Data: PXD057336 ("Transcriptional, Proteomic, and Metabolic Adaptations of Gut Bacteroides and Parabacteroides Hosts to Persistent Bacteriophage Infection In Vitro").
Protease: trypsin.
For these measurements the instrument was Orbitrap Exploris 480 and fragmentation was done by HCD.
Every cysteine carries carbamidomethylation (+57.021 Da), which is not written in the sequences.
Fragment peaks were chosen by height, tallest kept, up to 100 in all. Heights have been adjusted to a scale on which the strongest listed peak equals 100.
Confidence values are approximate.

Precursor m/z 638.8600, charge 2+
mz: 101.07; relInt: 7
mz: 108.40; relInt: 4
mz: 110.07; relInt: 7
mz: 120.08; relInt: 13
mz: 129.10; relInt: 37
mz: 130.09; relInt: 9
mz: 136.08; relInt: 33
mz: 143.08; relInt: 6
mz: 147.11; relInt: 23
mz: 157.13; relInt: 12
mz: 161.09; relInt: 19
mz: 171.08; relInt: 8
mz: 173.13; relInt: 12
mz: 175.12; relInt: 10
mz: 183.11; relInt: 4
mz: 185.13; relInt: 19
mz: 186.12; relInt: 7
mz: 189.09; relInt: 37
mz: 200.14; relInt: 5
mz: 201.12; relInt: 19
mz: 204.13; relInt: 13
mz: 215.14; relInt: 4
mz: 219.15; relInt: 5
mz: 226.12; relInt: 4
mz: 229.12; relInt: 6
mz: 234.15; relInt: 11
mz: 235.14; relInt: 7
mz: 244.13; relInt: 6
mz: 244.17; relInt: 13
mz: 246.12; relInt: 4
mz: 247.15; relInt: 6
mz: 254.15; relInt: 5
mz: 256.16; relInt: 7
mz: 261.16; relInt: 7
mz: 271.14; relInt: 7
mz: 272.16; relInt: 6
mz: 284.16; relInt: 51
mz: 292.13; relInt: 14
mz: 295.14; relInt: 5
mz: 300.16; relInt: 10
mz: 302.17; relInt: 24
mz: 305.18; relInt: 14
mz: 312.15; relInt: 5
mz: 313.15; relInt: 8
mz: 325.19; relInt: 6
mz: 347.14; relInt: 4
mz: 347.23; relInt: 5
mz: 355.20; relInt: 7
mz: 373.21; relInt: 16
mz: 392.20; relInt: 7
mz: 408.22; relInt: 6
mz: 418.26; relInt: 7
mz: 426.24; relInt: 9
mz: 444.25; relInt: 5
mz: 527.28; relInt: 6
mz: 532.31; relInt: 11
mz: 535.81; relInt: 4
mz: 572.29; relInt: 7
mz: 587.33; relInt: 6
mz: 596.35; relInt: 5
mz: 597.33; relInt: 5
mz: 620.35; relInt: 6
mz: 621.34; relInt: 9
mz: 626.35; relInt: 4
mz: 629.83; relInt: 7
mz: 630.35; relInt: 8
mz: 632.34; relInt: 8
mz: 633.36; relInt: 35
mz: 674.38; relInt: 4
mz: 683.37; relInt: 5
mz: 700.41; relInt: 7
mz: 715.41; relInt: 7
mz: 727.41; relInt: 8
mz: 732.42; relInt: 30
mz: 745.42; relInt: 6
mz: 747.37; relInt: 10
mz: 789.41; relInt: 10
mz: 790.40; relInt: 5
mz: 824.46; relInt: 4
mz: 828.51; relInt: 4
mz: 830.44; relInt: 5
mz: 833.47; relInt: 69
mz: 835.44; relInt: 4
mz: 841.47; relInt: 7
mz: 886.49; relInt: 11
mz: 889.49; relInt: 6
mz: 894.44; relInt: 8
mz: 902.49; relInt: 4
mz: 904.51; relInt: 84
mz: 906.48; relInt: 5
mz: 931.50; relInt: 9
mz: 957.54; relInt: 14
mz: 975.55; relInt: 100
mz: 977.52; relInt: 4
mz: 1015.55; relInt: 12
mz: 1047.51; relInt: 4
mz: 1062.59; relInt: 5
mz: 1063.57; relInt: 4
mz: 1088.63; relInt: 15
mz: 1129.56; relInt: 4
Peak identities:
  147.11 y1+
  204.13 y2+
  305.18 y3+
  418.26 y4+
  532.31 y5+
  633.36 y6+
  732.42 y7+
  833.47 y8+
  904.51 y9+
  975.55 y10+
  1088.63 y11+
  189.09 b2+
  302.17 b3+
  373.21 b4+
  444.25 b5+
  129.10 y1-H2O+
  130.09 y1-NH3+
  186.12 y2-H2O+
  886.49 y9-H2O+
  957.54 y10-H2O+
  535.81 y11-H2O++
  171.08 b2-H2O+
  284.16 b3-H2O+
  355.20 b4-H2O+
  426.24 b5-H2O+
  527.28 b6-H2O+
  626.35 b7-H2O+
  161.09 a2+
  630.35 prec-NH3++
  143.08 internal AA
  157.13 internal IA-CO
  173.13 internal SI-CO
  183.11 internal SI-H2O
  185.13 internal IA
  201.12 internal SI
  215.14 internal LT
  226.12 internal AAT-H2O
  244.13 internal AAT
  254.15 internal SIA-H2O
  256.16 internal IAA
  272.16 internal SIA
Candidate: TSIAATVTNLTGK 99%
Elemental formula: C54H97N15O20; Calculated monoisotopic mass: 1275.7034 Da; Cleavages seen: 11 of 12; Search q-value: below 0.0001; Neutral mass: 1275.705 Da; Order taken from the database: T1-S2